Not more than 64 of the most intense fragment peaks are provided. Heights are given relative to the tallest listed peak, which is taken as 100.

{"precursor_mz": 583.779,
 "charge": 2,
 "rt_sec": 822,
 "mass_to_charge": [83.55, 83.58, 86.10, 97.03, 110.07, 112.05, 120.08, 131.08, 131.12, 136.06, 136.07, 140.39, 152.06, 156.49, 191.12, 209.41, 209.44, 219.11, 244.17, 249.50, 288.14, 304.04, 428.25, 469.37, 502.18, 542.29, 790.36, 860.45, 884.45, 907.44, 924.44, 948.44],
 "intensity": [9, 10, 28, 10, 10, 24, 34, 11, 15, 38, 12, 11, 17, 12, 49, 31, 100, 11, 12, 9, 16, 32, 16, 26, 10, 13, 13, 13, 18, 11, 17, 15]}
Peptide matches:
1) AFSASQM[Oxidation]PSPK (90%)
Theoretical neutral mass: 1165.5438 Da; Intensity explained: 28%; Bond coverage: 4 of 10; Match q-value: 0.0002; From protein: Uncharacterized protein (TGME49_230940, S8F2W9); Species: Toxoplasma gondii; Measured neutral mass: 1165.543 Da
Interpreted peaks: {"191.12": "a2", "120.08": "imm F", "884.45": "y9-CH4SO", "428.25": "y4", "288.14": "b3-H2O", "948.44": "y9", "790.36": "y7", "244.17": "y2", "219.11": "b2"}

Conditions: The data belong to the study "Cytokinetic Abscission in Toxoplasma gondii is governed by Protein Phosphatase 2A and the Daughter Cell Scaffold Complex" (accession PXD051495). The biological material was derived from Toxoplasma gondii. The peptides come from proteins digested with trypsin. Which instrument? Q Exactive HF.